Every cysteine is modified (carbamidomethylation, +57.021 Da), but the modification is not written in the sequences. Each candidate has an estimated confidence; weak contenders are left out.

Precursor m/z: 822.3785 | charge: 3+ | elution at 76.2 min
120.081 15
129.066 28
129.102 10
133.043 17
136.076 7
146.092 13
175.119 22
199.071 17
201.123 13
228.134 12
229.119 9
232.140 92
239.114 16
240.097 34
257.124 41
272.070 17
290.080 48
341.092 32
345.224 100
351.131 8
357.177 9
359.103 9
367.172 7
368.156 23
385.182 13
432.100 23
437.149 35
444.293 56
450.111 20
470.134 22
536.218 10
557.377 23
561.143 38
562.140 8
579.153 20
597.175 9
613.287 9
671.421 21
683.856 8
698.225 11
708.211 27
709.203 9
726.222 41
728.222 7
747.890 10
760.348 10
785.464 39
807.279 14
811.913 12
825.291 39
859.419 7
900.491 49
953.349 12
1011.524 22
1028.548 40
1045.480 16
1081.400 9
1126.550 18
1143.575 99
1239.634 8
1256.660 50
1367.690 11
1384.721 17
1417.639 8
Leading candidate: ECCEFVQQQLDQDNNLVLGR
How sure: confident
Close rivals: none
Molecular formula: C101H161N31O37S2; Explained intensity: 79%; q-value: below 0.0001; Measured neutral mass: 2464.114 Da; Stretches of unproven order: E1-C2
Marked peaks: 175.119 y1, 232.140 y2, 345.224 y3, 444.293 y4, 557.377 y5, 671.421 y6, 785.464 y7, 900.491 y8, 1028.548 y9, 1143.575 y10, 1256.660 y11, 1384.721 y12, 290.080 b2, 450.111 b3, 579.153 b4, 726.222 b5, 825.291 b6, 953.349 b7, 1081.400 b8, 1011.524 y9-NH3, 1126.550 y10-NH3, 1239.634 y11-NH3, 1367.690 y12-NH3, 683.856 y12-H2O(2+), 747.890 y13-H2O(2+), 811.913 y14-H2O(2+), 272.070 b2-H2O, 432.100 b3-H2O, 561.143 b4-H2O, 708.211 b5-H2O, 807.279 b6-H2O, 698.225 a5, 228.134 int(VQ), 257.124 int(QQ), 357.177 int(QLD), 385.182 int(QQQ), 437.149 int(CEF), 536.218 int(CEFV), 597.175 int(CCEF), 120.081 imm(F), 133.043 imm(C(cam))
Probable co-eluting peptide: EVTNGVDAVFSYTDK (2+, m/z 822.89): 229.119 b2, 613.287 y5, 760.348 y6, 859.419 y7, 1045.480 y9

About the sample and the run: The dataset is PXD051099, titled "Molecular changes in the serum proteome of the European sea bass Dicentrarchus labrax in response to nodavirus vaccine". In terms of species, the sample is from Dicentrarchus labrax. Recorded for this sample: material: blood serum. Digestion of the proteins employed trypsin. Instrument used: Orbitrap Exploris 480.